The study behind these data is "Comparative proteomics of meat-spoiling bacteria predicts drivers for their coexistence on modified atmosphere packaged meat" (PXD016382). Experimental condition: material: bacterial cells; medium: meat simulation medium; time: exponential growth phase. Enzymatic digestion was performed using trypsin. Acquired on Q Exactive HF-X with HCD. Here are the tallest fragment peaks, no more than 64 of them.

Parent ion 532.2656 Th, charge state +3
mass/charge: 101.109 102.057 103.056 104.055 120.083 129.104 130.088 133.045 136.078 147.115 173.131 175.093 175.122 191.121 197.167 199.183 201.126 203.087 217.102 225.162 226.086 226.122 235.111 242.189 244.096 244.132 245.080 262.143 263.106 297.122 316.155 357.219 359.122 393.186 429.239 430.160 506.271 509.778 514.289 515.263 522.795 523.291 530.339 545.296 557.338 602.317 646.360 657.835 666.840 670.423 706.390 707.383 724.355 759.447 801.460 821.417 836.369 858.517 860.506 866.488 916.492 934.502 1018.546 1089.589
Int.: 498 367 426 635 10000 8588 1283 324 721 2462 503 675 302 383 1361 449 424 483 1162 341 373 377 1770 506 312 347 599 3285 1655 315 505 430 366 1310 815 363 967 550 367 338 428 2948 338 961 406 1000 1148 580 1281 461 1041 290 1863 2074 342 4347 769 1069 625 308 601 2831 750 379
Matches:
1. FDENAC(cam)VIIRDDK (confidence 99%)
Mods: carbamidomethylation on C6; Calculated monoisotopic mass: 1593.7457 Da; Precursor error: +18.3 ppm; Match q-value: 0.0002; Precursor neutral mass: 1593.775 Da
Peak identities: 120.083 Imm-F, 129.104 y_1-H2O, 262.143 y_2, 147.115 y_1, 759.447 y_6, 724.355 y_12^2, 235.111 a_2, 263.106 b_2, 130.088 y_1-NH3, 666.840 y_11^2, 646.360 y_5, 858.517 y_7, 602.317 y_10^2, 545.296 y_9^2, 1018.546 y_8, 245.080 int DE, 657.835 y_11-H2O^2, 509.778 y_8^2, 101.109 Imm-K, 1089.589 y_9, 226.086 int EN-H2O, 102.057 Imm-E, 359.122 int DEN, 430.160 int DENA, 244.132 y_2-H2O, 515.263 y_4-H2O, 133.045 Imm-C(cam), 244.096 int EN
Another precursor seems to contribute: KIDSILMDK/2 at m/z 531.80, with 242.189 b_2, 357.219 b_3, 393.186 y_3, 506.271 y_4, 557.338 b_5, 670.423 b_6, 706.390 y_6, 801.460 b_7, 821.417 y_7, 916.492 b_8, 934.502 y_8